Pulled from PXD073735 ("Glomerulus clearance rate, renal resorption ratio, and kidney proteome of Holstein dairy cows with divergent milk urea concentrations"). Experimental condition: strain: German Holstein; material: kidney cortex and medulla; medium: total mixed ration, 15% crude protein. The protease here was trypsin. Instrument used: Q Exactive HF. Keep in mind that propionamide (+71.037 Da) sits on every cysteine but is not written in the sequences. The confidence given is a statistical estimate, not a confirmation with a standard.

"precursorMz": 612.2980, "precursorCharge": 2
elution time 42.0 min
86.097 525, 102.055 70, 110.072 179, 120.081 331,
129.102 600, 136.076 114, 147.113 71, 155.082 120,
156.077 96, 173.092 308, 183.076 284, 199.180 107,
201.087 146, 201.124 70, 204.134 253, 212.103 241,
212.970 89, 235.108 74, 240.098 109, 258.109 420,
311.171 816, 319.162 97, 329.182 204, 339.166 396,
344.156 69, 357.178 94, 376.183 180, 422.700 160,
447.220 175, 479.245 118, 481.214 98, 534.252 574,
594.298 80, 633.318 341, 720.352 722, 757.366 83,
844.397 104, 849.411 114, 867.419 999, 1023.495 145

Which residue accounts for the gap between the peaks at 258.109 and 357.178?
The separation is 99.069, consistent with valine (V) at residue mass 99.068.

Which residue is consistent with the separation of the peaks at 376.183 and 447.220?
Measured gap 71.037 versus residue mass 71.037: a match to alanine (A).

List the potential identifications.
EAGVFSVSAGDGK
Reliability: almost certain

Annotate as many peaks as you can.
- 867.419: y9
- 720.352: y8
- 129.102: y1-H2O
- 534.252: y6
- 258.109: b3
- 339.166: b4-H2O
- 633.318: y7
- 120.081: Imm-F
- 173.092: a2
- 183.076: b2-H2O
- 204.134: y2
- 329.182: a4
- 376.183: y4
- 447.220: y5
- 201.087: b2
- 849.411: y9-H2O
- 240.098: b3-H2O
- 319.162: y3
- 357.178: b4
- 235.108: internal-FS
- 147.113: y1
- 102.055: a1

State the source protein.
Dihydropyrimidinase (DPYS, E1BFN6), residues 486 to 498.

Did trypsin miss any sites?
There are none.

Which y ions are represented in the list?
y1, y2, y3, y4, y5, y6, y7, y8 and y9.

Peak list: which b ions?
b2, b3 and b4.